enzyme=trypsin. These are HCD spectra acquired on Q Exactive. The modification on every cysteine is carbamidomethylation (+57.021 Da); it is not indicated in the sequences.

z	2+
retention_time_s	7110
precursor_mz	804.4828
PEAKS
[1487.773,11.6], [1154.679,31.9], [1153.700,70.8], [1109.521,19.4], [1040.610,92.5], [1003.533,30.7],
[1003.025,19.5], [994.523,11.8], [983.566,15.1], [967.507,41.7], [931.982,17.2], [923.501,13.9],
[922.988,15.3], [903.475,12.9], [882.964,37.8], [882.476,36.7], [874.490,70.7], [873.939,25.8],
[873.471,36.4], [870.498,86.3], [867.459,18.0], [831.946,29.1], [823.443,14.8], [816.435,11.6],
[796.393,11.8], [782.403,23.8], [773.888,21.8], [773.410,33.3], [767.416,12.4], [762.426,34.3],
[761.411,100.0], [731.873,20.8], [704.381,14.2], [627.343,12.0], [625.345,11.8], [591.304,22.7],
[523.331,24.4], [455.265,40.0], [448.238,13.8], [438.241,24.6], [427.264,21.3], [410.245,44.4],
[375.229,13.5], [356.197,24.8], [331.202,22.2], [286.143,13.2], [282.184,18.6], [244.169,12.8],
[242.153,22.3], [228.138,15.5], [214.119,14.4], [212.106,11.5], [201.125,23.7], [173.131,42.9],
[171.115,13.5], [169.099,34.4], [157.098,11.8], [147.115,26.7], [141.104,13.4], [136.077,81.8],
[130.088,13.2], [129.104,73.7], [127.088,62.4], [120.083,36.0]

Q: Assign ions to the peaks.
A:
  147.12 y1
  244.17 y2
  331.20 y3
  870.50 y8
  1040.61 y10
  1153.70 y11
  242.15 b3
  356.20 b4
  455.27 b5
  129.10 y1-H2O
  130.09 y1-NH3
  427.26 y4-NH3
  438.24 b5-NH3
  627.34 internal PSEIIS

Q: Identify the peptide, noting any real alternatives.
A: AGLNVIGIPSEIISPK
Confidence: 0.99